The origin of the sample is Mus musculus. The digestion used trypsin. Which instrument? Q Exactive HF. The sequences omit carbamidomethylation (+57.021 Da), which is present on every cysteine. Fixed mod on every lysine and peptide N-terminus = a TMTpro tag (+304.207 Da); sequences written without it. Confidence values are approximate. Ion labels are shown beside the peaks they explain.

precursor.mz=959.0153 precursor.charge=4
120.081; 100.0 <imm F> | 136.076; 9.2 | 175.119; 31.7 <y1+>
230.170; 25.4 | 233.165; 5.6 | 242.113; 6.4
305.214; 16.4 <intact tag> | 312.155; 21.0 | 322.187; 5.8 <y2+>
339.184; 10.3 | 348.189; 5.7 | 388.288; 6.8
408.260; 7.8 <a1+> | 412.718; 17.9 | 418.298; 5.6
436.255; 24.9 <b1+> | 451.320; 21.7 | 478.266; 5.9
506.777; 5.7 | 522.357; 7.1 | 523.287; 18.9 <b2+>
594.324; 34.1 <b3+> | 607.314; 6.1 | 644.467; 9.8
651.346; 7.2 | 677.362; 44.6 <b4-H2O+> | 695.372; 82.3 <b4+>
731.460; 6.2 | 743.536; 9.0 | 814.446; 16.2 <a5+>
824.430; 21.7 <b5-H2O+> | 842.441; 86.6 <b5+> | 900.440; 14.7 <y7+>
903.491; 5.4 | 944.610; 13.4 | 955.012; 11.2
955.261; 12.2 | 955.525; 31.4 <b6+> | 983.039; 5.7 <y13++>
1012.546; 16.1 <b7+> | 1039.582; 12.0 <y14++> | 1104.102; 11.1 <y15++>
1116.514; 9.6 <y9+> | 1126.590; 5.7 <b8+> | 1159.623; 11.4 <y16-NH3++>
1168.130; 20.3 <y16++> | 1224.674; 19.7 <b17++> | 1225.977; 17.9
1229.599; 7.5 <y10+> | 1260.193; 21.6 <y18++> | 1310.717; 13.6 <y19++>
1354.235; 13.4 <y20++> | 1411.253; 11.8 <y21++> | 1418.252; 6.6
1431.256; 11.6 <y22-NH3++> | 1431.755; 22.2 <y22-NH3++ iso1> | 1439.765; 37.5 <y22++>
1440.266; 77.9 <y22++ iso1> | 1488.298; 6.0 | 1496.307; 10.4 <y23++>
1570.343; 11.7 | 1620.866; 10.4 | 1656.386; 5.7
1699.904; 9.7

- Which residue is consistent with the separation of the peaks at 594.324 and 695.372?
  Measured gap 101.048 versus residue mass 101.048: a match to threonine (T).

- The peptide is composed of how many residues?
  Residue count: 28.

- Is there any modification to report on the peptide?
  No, nothing to report.

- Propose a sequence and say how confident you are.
  MSATFIGNSTAIQELFKRISEQFTAMFR [98%]

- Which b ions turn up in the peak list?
  b1, b2, b3, b4, b5, b6, b7, b8 and b17.

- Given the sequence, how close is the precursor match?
  Calc. m/z 959.0148, error +0.5 ppm.

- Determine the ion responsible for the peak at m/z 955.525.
  m/z: 955.525 | Ion: b6+ | Description: the first 6 residues (MSATFI), charge 1+